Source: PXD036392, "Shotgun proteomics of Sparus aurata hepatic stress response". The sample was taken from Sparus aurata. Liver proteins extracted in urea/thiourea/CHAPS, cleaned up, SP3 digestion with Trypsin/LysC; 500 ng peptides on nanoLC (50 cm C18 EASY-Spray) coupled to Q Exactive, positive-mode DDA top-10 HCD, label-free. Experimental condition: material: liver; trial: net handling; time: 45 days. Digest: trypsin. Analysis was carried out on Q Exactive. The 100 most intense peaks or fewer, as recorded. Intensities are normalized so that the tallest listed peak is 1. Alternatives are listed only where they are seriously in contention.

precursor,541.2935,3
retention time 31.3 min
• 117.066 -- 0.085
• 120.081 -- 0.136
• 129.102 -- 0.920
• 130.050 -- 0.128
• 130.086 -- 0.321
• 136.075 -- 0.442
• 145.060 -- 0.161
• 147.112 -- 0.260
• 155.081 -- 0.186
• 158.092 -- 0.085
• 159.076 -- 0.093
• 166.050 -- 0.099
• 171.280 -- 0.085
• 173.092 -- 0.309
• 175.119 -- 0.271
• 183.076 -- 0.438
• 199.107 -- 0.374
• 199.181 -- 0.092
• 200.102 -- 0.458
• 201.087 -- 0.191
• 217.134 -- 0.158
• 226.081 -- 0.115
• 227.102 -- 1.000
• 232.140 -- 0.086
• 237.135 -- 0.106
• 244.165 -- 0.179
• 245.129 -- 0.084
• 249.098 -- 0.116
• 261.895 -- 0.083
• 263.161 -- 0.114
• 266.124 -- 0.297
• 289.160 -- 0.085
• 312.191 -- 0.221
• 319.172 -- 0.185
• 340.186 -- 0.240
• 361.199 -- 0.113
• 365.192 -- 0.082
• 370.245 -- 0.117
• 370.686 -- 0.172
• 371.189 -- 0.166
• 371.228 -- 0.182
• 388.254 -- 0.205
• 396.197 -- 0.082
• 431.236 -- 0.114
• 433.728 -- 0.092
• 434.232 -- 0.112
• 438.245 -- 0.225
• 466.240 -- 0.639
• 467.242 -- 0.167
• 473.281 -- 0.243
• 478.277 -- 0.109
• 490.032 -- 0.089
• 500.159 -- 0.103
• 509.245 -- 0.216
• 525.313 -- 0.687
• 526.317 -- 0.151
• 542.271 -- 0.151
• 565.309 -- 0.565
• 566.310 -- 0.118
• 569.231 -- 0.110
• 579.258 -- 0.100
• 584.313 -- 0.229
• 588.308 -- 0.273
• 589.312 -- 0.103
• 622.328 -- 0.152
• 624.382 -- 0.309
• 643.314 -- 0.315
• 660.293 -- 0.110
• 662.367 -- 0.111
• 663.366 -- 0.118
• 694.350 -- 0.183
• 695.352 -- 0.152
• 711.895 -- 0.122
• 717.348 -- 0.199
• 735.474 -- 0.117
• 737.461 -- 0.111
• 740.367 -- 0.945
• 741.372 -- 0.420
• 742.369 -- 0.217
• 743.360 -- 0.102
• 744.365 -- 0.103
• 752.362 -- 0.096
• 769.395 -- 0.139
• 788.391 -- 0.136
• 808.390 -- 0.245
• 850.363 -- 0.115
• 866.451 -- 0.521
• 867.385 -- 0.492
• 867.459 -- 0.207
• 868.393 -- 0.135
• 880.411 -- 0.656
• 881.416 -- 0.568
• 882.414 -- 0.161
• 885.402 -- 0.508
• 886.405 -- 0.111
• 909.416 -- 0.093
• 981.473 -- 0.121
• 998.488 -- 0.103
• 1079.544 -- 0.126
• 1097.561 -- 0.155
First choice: EAVREQGDLVHQLK
Estimated confidence: very likely
Calculated mass: 1620.8584 Da
Share of listed intensity explained: 29%
Bonds covered: 6 of 13
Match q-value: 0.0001
Protein match: Glycine--tRNA ligase (GARS1, A0A671WKI5)
Residues: 10-23
Precursor neutral mass: 1620.859 Da
Order not shown by the fragments: E1-A2, V3-D8, Q12-L13
Peak annotations: y1 147.112; y3 388.254; y4 525.313; y4²⁺ 263.161; y5 624.382; y6 737.461; b2 201.087; b8 885.402; b9 998.488; b10 1097.561; y1-H2O 129.102; y1-NH3 130.086; y3-H2O 370.245; y3-NH3 371.228; b2-H2O 183.076; b4-H2O 438.245; b7-H2O 752.362; b8-H2O 867.385; b10-H2O 1079.544; a2 173.092; internal VHQ 365.192; internal LVHQ 478.277; y4 M+1 526.317; b8-H2O M+1 868.393; b8 M+1 886.405